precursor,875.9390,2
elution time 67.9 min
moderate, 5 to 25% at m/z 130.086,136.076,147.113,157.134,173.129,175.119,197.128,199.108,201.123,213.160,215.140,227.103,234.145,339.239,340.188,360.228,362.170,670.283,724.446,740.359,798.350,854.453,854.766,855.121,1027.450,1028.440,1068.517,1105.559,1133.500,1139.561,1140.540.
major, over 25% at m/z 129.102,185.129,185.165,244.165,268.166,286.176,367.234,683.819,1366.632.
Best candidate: ALTVPELTQQC[Propionamide]FDSK
Posterior probability: 0.70
Precursor neutral mass: 1749.863 Da
Assigned peaks: b3-H2O+ (268.17), y11+ (1366.63), b3+ (286.18), b4-H2O+ (367.23), b2+ (185.13), y11++ (683.82), y1-H2O+ (129.10), internal-PE (227.10), a2+ (157.13), y8+ (1027.45), y9+ (1140.54), internal-TV-CO (173.13), y1+ (147.11), y2+ (234.15), internal-PEL (340.19), y5+ (670.28), internal-PE-CO (199.11), internal-VP (197.13), y6+ (798.35), internal-TV (201.12), y1-NH3+ (130.09), internal-LT (215.14)

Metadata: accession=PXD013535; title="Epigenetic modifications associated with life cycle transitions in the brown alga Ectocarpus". Taxonomy: Ectocarpus siliculosus. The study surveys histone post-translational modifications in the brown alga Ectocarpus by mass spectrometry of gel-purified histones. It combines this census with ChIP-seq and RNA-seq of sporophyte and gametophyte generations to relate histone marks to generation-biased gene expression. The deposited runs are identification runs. Proteins were cut into peptides with trypsin. Measured on Q Exactive HF-X (HCD).